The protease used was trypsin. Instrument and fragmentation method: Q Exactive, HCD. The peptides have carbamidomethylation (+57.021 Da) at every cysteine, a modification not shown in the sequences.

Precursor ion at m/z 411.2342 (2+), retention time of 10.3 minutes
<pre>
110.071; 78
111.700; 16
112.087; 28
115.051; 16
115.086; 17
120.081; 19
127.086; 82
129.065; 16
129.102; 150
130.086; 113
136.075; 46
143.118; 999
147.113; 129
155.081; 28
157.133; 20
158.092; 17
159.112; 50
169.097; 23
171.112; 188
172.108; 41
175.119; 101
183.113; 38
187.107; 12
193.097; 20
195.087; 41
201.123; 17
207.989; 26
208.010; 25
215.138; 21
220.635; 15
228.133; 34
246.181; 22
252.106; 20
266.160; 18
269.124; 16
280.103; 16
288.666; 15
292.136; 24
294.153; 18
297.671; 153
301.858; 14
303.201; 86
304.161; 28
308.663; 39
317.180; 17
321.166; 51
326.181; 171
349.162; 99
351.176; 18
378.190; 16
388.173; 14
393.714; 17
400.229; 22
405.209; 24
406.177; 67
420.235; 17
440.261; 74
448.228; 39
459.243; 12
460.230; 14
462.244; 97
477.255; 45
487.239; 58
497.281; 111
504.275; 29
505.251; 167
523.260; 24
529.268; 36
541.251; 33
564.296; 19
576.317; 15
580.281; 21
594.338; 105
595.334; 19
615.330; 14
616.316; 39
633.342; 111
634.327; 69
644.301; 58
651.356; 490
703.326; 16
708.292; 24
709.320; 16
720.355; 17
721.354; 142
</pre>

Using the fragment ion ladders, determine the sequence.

The precursor has m/z 411.2342 and charge 2+, which gives a neutral mass of 820.454 Da.

y series, reading in from the C-terminus, initial value water plus a proton (19.018):
y1 147.113: +128.095 = K
y2 246.181: +99.068 = V
y3 303.201: +57.020 = G
y4 440.261: +137.060 = H
y5 497.281: +57.020 = G
y6 594.338: +97.057 = P
y7 651.356: +57.018 = G
Last y ion to MH+: 170.11 = a gap that could be A + V, or G + L/I

b series, read from the N-terminus, beginning at a proton (1.007):
b2 171.112: +170.105 = a gap that could be A + V, or G + L/I
b3 228.133: +57.021 = G

From these steps alone: <gap 170.105>GPGHGVK.

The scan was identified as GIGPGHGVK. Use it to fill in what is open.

170.105 = GI (calculated 170.106)
Total: 820.456 Da calculated, 820.454 Da from the precursor.

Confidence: 99%
Peak identities:
147.113 → y1+
246.181 → y2+
303.201 → y3+
440.261 → y4+
220.635 → y4++
497.281 → y5+
594.338 → y6+
297.671 → y6++
651.356 → y7+
326.181 → y7++
171.112 → b2+
228.133 → b3+
129.102 → y1-H2O+
130.086 → y1-NH3+
634.327 → y7-NH3+
143.118 → a2+
127.086 → internal-GP-CO
155.081 → internal-GP
195.087 → internal-GH
252.106 → internal-GHG
349.162 → internal-GPGH
351.176 → internal-GHGV
448.228 → internal-PGHGV
110.071 → H immonium